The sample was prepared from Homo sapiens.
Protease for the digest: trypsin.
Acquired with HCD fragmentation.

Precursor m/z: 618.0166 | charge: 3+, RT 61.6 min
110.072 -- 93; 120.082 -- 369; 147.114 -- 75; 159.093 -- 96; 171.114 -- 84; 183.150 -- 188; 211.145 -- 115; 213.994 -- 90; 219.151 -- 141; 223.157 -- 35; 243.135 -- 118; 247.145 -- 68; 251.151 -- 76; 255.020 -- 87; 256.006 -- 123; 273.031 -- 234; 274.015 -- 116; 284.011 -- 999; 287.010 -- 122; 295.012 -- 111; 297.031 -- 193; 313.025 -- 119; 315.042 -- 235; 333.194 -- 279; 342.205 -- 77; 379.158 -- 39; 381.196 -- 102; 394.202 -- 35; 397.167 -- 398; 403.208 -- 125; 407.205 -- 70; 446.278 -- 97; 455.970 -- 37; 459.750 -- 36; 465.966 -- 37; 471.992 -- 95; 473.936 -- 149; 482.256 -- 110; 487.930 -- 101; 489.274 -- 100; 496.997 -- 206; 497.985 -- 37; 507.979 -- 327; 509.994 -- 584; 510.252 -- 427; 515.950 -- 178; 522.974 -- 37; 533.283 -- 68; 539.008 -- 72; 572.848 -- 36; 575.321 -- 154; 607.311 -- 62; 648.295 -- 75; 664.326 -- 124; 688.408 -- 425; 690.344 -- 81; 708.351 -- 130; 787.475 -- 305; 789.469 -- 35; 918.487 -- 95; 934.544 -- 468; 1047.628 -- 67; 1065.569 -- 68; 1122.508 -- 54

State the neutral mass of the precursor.
Taking the proton mass 1.00728 off the m/z and then multiplying by 3 gives 1851.028 Da.

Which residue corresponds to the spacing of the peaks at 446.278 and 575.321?
Between the peaks lies a gap of 129.043, matching glutamate (E), for which the residue mass is 129.043.

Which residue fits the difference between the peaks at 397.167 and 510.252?
The match is leucine or isoleucine (L/I): gap 113.085, residue mass 113.084.

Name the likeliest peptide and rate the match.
{"MQHIPTPLFVLEIWK": "almost certain"}

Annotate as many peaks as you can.
immonium H (110.07), immonium F (120.08), y1 (147.11), immonium W (159.09), internal-IP-CO (183.15), internal-IP (211.15), internal-FV-CO (219.15), internal-HI-CO (223.16), internal-LE (243.14), internal-FV (247.15), internal-HI (251.15), y2 (333.19), internal-VLE (342.21), b3-H2O (379.16), b7-H2O^2 (394.20), b3 (397.17), b7^2 (403.21), y3 (446.28), b8^2 (459.75), a4 (482.26), internal-FVLE (489.27), b4 (510.25), b9^2 (533.28), y9^2 (572.85), y4 (575.32), b5 (607.31), y5 (688.41), b6-H2O (690.34), b6 (708.35), y6 (787.48), b8 (918.49), y7 (934.54), y8 (1047.63), b9 (1065.57)

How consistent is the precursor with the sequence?
The m/z should be 618.0112 in theory, so the error is +8.8 ppm.

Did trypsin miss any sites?
None present.

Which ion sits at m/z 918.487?
m/z 918.487 is labelled b8, which refers to the first 8 residues (MQHIPTPL), charge 1+.